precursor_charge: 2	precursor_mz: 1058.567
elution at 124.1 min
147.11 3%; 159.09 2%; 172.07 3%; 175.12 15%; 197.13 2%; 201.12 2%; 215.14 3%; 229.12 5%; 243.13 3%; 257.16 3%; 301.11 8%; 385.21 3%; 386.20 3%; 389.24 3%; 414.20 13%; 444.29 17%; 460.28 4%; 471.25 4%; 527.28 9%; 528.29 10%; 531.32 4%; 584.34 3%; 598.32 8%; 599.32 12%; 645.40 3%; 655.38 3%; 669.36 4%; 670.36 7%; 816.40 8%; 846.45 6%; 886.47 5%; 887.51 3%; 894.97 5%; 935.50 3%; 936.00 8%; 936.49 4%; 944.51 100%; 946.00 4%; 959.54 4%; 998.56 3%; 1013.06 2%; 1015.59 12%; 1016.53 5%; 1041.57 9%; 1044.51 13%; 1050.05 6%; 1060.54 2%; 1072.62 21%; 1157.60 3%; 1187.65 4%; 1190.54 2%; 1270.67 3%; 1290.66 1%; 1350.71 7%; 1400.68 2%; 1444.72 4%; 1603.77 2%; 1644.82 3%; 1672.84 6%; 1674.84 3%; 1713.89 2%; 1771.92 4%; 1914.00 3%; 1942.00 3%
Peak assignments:
175.12 → y1
444.29 → y4
846.45 → y7
959.54 → y8
1072.62 → y9
1187.65 → y10
1350.71 → y11
894.97 → y15++
944.51 → y16++
229.12 → b2
1044.51 → b9
1157.60 → b10
1270.67 → b11
1672.84 → b14
1942.00 → b17
257.16 → y2-NH3
1771.92 → y15-NH3
886.47 → y15-NH3++
935.50 → y16-H2O++
936.00 → y16-NH3++
201.12 → a2
1050.05 → precursor-NH3++
197.13 → internal VP
215.14 → internal LE-CO
243.13 → internal LE
Call: IDVPANRYDLLC(cam)LEGLVR (0.99)
Modified residues: carbamidomethylation on C12
Chemical formula: C93H154N26O28S
Intensity explained: 58%
Protein: Phenylalanine--tRNA ligase beta subunit (FARSB, Q9NSD9)
Protein positions: 65-82

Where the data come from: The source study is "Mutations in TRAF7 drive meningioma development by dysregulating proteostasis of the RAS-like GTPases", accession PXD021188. The sample under study is from Homo sapiens. Sample conditions: material: primary meningeal cells; extract: tryptic digest, total proteome. The peptides result from digestion with trypsin. The mass spectrometer was Q Exactive HF.